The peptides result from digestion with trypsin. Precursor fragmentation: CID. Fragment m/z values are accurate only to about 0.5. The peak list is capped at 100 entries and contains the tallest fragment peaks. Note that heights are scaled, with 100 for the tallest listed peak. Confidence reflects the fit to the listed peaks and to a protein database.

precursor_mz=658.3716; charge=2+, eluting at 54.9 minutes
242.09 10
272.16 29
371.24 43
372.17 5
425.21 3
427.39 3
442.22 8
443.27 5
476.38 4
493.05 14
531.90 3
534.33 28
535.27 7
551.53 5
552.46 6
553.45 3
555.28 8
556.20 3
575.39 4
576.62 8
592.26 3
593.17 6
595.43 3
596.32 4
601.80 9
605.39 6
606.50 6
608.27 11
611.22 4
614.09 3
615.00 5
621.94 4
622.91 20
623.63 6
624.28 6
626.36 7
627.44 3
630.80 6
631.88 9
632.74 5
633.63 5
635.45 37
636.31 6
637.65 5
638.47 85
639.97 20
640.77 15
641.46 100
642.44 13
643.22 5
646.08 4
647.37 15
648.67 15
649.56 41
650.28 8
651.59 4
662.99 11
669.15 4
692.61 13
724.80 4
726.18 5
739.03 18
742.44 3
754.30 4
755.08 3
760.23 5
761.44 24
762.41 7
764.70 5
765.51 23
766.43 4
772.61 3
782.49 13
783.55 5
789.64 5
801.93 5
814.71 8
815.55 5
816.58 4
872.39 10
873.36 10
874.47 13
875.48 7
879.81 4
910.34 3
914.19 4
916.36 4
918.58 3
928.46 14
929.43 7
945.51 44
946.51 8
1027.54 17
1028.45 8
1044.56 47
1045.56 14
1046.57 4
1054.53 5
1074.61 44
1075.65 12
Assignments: b2+ (242.09) | y2+ (272.16) | y3+ or b3+ (371.24) | b4-NH3+ (425.21) | b4+ (442.22) | y4+ (534.33) | y4+ M+1 (535.27) | b5+ (555.28) | b5+ M+1 (556.20) | y10++ (601.80) | y5+ (647.37) | precursor-H2O++ (649.56) | y6+ (761.44) | y6+ M+1 (762.41) | b7-NH3+ (765.51) | b7-NH3+ M+1 (766.43) | b7+ (782.49) | b7+ M+1 (783.55) | y7+ (874.47) | y7+ M+1 (875.48) | b8-NH3+ (928.46) | b8-NH3+ M+1 (929.43) | y8+ (945.51) | y8+ M+1 (946.51) | b9-NH3+ (1027.54) | b9-NH3+ M+1 (1028.45) | b9+ (1044.56) | b9+ M+1 (1045.56) | y9+ (1074.61) | y9+ M+1 (1075.65)
Top hit: IQEALNIYVPR 0.99
Elemental formula: C60H98N16O17 | Theoretical neutral mass: 1314.7296 Da | Matched intensity: 44% | Backbone bonds with an ion: 8 of 10 | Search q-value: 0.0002 | Neutral mass: 1314.729 Da | Residues whose order the peaks leave open: Y8-V9, P10-R11